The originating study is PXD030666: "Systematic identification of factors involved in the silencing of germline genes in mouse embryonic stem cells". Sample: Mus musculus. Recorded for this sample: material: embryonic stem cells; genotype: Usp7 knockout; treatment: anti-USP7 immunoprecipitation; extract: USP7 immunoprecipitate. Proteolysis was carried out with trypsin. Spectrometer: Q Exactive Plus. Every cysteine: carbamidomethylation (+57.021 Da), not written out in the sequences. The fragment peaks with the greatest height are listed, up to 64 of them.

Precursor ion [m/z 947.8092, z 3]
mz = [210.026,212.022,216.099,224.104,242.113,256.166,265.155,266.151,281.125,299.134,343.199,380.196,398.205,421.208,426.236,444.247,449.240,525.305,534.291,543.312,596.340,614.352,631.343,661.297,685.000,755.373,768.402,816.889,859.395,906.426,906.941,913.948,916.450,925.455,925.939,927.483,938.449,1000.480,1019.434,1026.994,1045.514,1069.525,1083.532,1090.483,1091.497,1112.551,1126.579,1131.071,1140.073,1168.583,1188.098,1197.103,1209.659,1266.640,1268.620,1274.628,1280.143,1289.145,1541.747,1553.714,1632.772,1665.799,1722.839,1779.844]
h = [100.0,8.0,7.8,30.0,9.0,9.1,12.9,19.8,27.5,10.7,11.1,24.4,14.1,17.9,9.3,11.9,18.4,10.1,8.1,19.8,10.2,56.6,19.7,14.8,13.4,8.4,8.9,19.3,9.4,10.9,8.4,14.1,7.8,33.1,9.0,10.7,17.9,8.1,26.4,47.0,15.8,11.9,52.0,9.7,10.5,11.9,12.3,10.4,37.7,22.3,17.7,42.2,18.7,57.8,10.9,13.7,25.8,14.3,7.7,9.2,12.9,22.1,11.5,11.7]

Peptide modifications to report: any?
None.

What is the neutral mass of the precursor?
2840.406 Da = 3 × (m/z − 1.00728).

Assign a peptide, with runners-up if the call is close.
VDKTVAPSTCSKPTCPPPELLGGPSVF - 99%

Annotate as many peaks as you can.
265.155 is y2, 449.240 is y4, 1209.659 is y12, 343.199 is b3, 444.247 is b4, 543.312 is b5, 614.352 is b6, 1274.628 is b12, 1632.772 is b15, 816.889 is b15 2+, 913.948 is b17 2+, 1026.994 is b19 2+, 1083.532 is b20 2+, 1140.073 is b21 2+, 1168.583 is b22 2+, 1197.103 is b23 2+, 1289.145 is b25 2+, 426.236 is b4-H2O, 525.305 is b5-H2O, 596.340 is b6-H2O, 1131.071 is b21-H2O 2+, 1188.098 is b23-H2O 2+, 1280.143 is b25-H2O 2+, 224.104 is GPS-H2O internal, 242.113 is GPS internal, 299.134 is GGPS internal, 421.208 is PPPE internal, 534.291 is PPPEL internal, 661.297 is PSTCSK internal

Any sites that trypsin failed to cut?
1, C-terminal to K3.

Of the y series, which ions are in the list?
y2, y4 and y12.

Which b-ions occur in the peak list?
b3, b4, b5, b6, b12, b15, b17, b19, b20, b21, b22, b23 and b25.

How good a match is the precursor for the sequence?
Calculated m/z 947.8102 implies an error of -1.1 ppm.